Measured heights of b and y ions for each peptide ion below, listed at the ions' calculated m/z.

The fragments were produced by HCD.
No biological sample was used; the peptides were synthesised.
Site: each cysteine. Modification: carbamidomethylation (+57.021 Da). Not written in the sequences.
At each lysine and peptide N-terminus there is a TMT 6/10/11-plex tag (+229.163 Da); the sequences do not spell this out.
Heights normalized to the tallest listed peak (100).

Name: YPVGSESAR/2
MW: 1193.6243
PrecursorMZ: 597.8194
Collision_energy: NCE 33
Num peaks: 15
175.119 23 y1
246.156 2 y2
333.188 22 y3
393.234 84 b1
401.706 4 y8++
490.286 3 b2
549.263 2 y5
606.284 6 y6
646.376 5 b4
705.353 3 y7
733.408 5 b5
802.405 100 y8
862.451 14 b6
949.483 8 b7
1020.520 7 b8

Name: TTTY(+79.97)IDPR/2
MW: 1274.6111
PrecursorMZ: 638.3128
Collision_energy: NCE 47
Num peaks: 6
175.119 63 y1
272.172 100 y2
331.218 9 b1
432.266 5 b2
533.313 7 b3
776.343 1 b4

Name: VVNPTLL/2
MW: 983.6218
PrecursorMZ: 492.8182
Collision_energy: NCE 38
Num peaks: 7
132.102 3 y1
245.186 8 y2
329.239 19 b1
428.307 29 b2
542.350 100 b3
639.403 4 b4
740.450 11 b5

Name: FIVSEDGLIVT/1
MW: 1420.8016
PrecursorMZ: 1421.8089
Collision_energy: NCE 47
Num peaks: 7
377.239 100 b1
490.323 40 b2
589.391 13 b3
676.423 5 b4
805.466 3 b5
920.493 10 b6
977.514 3 b7